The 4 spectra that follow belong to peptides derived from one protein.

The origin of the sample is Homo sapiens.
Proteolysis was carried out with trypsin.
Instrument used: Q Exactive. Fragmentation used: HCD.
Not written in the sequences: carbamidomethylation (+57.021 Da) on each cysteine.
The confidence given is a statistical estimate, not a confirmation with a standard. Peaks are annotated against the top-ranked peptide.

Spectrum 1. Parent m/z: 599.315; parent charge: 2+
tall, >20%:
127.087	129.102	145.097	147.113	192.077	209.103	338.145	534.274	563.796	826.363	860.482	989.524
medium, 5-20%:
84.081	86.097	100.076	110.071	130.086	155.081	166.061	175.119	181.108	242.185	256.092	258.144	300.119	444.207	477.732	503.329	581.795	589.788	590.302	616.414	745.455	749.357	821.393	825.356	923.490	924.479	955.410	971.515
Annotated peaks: Imm-K-17 at 84.081, Imm-L/I at 86.097, Imm-H at 110.071, y1 at 175.119, a2 at 181.108, b2 at 209.103, b3 at 338.145, y4 at 503.329, y9^2 at 563.796, precursor-18^2 at 590.302, y5 at 616.414, y6 at 745.455, y7 at 860.482, y8-18 at 971.515, y8 at 989.524
Hits:
#1 AHEN[Deamidated]EITKVR	very high

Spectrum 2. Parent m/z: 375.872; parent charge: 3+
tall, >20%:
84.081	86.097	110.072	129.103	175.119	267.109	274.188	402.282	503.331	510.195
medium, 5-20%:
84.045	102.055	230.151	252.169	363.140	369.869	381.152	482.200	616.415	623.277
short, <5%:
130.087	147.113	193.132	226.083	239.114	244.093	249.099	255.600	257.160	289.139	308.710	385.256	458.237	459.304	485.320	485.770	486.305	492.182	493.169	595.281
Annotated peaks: Imm-E-18 at 84.045, Imm-K-17 at 84.081, Imm-L/I at 86.097, Imm-E at 102.055, Imm-H at 110.072, y1 at 175.119, y3-17^2 at 193.132, internal EN-18 at 226.083, internal TK at 230.151, a2 at 239.114, internal EN at 244.093, b2-18 at 249.099, y4^2 at 252.169, b4^2 at 255.600, y2-17 at 257.160, b2 at 267.109, y2 at 274.188, y5^2 at 308.710, b3-18 at 363.140, precursor-18^3 at 369.869, b3 at 381.152, y3-17 at 385.256, y3 at 402.282, a4 at 482.200, y4-18 at 485.320, y8-18^2 at 485.770, y4-17 at 486.305, b4-18 at 492.182, b4-17 at 493.169, y4 at 503.331, b4 at 510.195, a5 at 595.281, y5 at 616.415, b5 at 623.277
Hits:
#1 HENEITKVR	very high

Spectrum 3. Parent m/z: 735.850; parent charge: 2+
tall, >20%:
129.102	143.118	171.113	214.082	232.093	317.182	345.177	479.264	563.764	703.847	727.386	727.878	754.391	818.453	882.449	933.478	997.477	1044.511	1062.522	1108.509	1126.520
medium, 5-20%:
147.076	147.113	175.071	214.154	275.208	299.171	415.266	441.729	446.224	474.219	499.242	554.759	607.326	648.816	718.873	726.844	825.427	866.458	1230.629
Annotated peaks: y1-18 at 129.102, internal GI-28 at 143.118, a2 at 147.076, y1 at 147.113, internal GI at 171.113, b2 at 175.071, b3-18 at 214.082, b3 at 232.093, y2 at 275.208, a4 at 317.182, b4 at 345.177, y4-64 at 415.266, y8^2 at 441.729, a5 at 446.224, b5 at 474.219, y4 at 479.264, y9^2 at 499.242, y10-18^2 at 554.759, y10^2 at 563.764, y5 at 607.326, y12^2 at 648.816, precursor-64^2 at 703.847, precursor-18^2 at 726.844, y6 at 754.391, y8-64 at 818.453, y7 at 825.427, y8 at 882.449, y9-64 at 933.478, y9 at 997.477, y10-64 at 1062.522, y10-18 at 1108.509, y10 at 1126.520
Hits:
#1 SSGIEN[Deamidated]GAFQGM[Oxidation]KK	very high

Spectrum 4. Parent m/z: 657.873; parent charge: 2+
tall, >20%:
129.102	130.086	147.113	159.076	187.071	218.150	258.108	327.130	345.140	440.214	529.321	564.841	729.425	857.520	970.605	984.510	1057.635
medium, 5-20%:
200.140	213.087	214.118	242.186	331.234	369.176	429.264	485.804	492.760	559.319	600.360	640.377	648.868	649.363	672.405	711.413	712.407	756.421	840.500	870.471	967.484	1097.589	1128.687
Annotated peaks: y1-18 at 129.102, y1-17 at 130.086, y1 at 147.113, a2 at 159.076, b2 at 187.071, y2-18 at 200.140, y2 at 218.150, internal LK at 242.186, b3 at 258.108, b4-18 at 327.130, y3 at 331.234, b4 at 345.140, y8^2 at 429.264, b5-18 at 440.214, y9^2 at 485.804, b10^2 at 492.760, y10^2 at 529.321, y5 at 559.319, y11^2 at 564.841, y12^2 at 600.360, precursor-18^2 at 648.868, precursor-17^2 at 649.363, y6 at 672.405, y7 at 729.425, b8 at 756.421, y8-17 at 840.500, y8 at 857.520, b9 at 870.471, b10-17 at 967.484, y9 at 970.605, b10 at 984.510, y10 at 1057.635, b11 at 1097.589
Hits:
#1 DAASLKGLNNLAK	very high

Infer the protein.
Decorin (DCN, P07585).

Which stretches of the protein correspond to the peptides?
AHENEITKVR (157-166), HENEITKVR (158-166), SSGIENGAFQGMKK (188-201), DAASLKGLNNLAK (237-249).

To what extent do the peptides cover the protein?
37 of 359 residues, which is 10%.